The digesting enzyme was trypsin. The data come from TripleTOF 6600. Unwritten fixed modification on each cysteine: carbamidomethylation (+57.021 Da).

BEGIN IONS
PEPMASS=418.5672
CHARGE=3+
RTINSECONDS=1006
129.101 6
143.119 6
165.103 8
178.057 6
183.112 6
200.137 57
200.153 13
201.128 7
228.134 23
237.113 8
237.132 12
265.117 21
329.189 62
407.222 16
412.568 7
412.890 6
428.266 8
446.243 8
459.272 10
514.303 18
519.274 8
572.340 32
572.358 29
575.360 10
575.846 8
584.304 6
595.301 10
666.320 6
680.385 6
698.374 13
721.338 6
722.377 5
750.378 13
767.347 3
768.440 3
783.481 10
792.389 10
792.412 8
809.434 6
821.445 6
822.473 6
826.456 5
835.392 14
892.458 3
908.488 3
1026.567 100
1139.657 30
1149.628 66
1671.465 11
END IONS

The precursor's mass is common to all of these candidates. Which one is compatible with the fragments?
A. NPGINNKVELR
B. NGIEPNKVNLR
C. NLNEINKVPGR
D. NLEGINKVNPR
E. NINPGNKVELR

C, namely NLNEINKVPGR. Matched b and y ion counts: 1 for A, 1 for B, 9 for C, 3 for D and 3 for E.

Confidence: very likely
Ion assignments: y3 +PGR = 329.189 | y3^2 = 165.103 | y4 +V = 428.266 | y7 +INK = 783.481 | y9 +NE = 1026.567 | y10 +L = 1139.657 | b2 +NL = 228.134 | b5 +NEI = 584.304 | b7 +NK = 826.456 | b8-NH3 = 908.488 | a2 = 200.137 | parent-H2O^3 = 412.568 | parent-NH3^3 = 412.890